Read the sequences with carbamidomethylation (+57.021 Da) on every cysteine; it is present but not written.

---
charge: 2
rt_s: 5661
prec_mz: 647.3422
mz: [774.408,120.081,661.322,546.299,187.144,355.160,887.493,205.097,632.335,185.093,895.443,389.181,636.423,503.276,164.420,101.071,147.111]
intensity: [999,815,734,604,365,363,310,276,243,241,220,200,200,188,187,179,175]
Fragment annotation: {"546.299": "y5", "661.322": "y6", "774.408": "y7", "887.493": "y8", "205.097": "b2", "389.181": "b4-H2O", "101.071": "immonium Q", "120.081": "immonium F"}
Rank 1: FGTTIIDTQAAR
How sure: 90%
Calculated mass: 1292.6725 Da
Precursor error: -2.0 ppm
Matched intensity: 65%
Backbone bonds with an ion: 5 of 11
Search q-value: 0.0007
Protein match: DNA-binding protein (THAPSDRAFT_34044, B8C3X0)
Order not shown by the fragments: F1-G2, T8-R12

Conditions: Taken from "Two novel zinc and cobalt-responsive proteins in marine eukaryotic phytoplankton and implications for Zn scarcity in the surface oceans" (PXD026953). Sample details: organism: Thalassiosira pseudonana; strain: CCMP1335; material: whole cells; treatment: zinc added (no cobalt); time: log phase; medium: EDTA-buffered trace metal seawater medium. Digested with trypsin. Instrument of acquisition: Q Exactive.